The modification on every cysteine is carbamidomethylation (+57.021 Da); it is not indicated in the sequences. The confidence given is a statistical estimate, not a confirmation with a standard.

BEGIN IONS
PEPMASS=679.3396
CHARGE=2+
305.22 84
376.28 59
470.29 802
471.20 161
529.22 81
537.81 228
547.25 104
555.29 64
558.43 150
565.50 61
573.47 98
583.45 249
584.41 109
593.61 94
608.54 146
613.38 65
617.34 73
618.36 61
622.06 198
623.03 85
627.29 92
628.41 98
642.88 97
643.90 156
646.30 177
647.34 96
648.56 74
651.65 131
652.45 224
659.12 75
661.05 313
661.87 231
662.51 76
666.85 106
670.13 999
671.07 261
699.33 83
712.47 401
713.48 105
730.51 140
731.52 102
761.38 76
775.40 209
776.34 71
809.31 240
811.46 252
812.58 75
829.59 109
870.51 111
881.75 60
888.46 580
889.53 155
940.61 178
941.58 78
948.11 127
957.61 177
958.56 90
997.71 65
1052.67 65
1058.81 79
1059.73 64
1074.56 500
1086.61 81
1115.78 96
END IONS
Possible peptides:
1) AASGMEVEIPTPR (high, 99%)
Mods: none
Theoretical neutral mass: 1356.6708 Da
Precursor error: -4.5 ppm
Cleavages seen: 8 of 12
Organism: Chlamydomonas reinhardtii
Assigned peaks: {"470.29": "y4", "583.45": "y5", "712.47": "y6", "811.46": "y7", "940.61": "y8", "608.54": "y11++", "643.90": "y12++", "547.25": "b6", "646.30": "b7", "775.40": "b8", "888.46": "b9", "1086.61": "b11", "565.50": "y5-H2O", "529.22": "b6-H2O", "628.41": "b7-H2O", "870.51": "b9-H2O", "670.13": "precursor-H2O++", "471.20": "y4 13C", "584.41": "y5 13C", "647.34": "b7 13C", "713.48": "y6 13C", "776.34": "b8 13C", "812.58": "y7 13C", "889.53": "b9 13C", "941.58": "y8 13C"}

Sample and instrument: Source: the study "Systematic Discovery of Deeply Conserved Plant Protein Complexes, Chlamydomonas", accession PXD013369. The sample analysed here came from Chlamydomonas reinhardtii. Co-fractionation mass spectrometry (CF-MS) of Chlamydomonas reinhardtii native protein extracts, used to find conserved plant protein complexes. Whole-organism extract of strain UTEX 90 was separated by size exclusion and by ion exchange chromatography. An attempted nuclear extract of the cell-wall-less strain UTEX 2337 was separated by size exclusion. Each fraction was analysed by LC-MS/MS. Sample conditions: run type: fraction series; strain: UTEX 2337 (cell wall-less); material: whole cells; extract: nuclear extract (CelLytic PN kit); method: size exclusion fractionation (BioSep-SEC-s4000), Orbitrap Fusion; fraction: 34. Proteins were cut into peptides with trypsin. Fragment tolerance: 0.5 m/z.